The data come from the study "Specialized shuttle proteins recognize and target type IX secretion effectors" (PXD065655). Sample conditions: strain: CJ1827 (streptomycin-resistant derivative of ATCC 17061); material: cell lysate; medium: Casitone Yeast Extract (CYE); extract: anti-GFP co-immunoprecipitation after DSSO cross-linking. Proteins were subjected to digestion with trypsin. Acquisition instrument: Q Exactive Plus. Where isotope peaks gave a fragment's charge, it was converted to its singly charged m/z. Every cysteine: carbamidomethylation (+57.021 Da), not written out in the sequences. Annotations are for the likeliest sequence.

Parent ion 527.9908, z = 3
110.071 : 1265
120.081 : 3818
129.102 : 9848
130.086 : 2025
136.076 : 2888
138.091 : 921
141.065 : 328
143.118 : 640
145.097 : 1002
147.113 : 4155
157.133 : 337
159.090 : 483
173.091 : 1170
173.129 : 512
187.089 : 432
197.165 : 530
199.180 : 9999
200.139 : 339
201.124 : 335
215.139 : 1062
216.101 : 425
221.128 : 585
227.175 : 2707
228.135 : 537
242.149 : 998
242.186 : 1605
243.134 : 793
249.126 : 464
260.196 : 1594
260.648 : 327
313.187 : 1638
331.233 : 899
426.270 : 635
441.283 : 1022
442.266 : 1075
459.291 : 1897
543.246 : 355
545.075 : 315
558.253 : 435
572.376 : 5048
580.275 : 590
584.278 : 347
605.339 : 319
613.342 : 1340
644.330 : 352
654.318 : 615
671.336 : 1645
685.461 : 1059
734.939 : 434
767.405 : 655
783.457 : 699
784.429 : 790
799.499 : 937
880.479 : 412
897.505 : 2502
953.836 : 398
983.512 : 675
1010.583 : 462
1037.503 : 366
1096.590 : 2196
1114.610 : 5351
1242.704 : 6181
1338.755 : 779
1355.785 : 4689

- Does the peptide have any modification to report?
  No, nothing to report.

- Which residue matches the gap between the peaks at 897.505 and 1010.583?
  Spacing 113.078 -> leucine or isoleucine (L/I), residue mass 113.084.

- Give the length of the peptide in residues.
  It contains 14 residues.

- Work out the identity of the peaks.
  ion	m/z
y1 +K	147.113
y2 +I	260.196
y3 +A	331.233
y4 +Q	459.291
y5 +L	572.376
y6 +L	685.461
y7 +N	799.499
y10 +GEE	1114.610
y11 +K	1242.704
y12 +I	1355.785
y13 2+ +I	734.939
b2 +II	227.175
b7	783.457
b8 +N	897.505
b9 +L	1010.583
y1-H2O	129.102
y1-NH3	130.086
y2-H2O	242.186
y4-H2O	441.283
y4-NH3	442.266
y10-H2O	1096.590
y11-NH3 2+	613.342
y12-NH3	1338.755
b8-NH3	880.479
a2	199.180
int(NL-CO)	200.139
int(NL)	228.135
int(LQ)	242.149
int(LQA)	313.187
int(LLQA)	426.270

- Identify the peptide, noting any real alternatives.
  IIIKGEENLLQAIK - 0.99

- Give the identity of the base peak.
  The peak at m/z 199.180 is a2: the first 2 residues (II), charge 1+, minus CO.

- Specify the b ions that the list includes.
  b2, b7, b8 and b9.